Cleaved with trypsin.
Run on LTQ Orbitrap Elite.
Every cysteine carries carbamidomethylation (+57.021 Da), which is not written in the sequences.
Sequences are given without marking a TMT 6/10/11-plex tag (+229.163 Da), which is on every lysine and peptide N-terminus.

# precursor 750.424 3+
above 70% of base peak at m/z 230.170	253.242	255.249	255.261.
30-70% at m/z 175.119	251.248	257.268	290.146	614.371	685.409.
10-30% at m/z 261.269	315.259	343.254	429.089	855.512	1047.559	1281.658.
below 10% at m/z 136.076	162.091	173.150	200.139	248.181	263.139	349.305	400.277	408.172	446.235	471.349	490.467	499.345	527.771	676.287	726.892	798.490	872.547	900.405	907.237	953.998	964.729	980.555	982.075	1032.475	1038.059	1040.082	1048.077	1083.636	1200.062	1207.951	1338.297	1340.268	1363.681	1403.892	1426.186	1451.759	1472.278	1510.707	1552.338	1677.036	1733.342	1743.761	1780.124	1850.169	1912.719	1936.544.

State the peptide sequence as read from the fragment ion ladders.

At charge 3+, a precursor m/z of 750.424 gives a neutral mass of 2248.250 Da.

y series, read from the C-terminus, beginning at water plus a proton (19.018):
y1 175.119: +156.101 = R
y2 290.146: +115.027 = D
y(n) 1281.658: +991.512 = a gap of unknown composition
y(n) 1451.759: +170.101 = a gap consistent with A + V, or G + L/I
Last y ion to whole peptide (MH+): 797.50 = a gap of unknown composition

Stepping through the b ions from the N-terminus, beginning from a proton (1.007):
b1 343.254: +342.247 = L/I with the terminal +229.16
b2 400.277: +57.023 = G
b3 499.345: +99.068 = V
b4 614.371: +115.026 = D
b5 685.409: +71.038 = A
b6 798.490: +113.081 = L/I
b7 855.512: +57.022 = G

The complement of y 1281.658 lies 113.09 from b 855.512: L/I

From these steps alone: LGVDALGL<991.512>DR. Each L may be isoleucine.

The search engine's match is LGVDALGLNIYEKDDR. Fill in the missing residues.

The gap of 991.512 is NIYEK(+229.16)D, calculated 991.518.
Whole peptide: calculated 2248.247 Da, measured 2248.250.

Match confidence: 99%
Annotated peaks: 175.119 y1 | 290.146 y2 | 446.235 y5++ | 527.771 y6++ | 1281.658 y8 | 1451.759 y10 | 953.998 y15++ | 343.254 b1 | 400.277 b2 | 499.345 b3 | 614.371 b4 | 685.409 b5 | 798.490 b6 | 855.512 b7 | 980.555 b14++ | 1038.059 b15++ | 315.259 a1 | 471.349 a3 | 136.076 Y immonium | 230.170 intact tag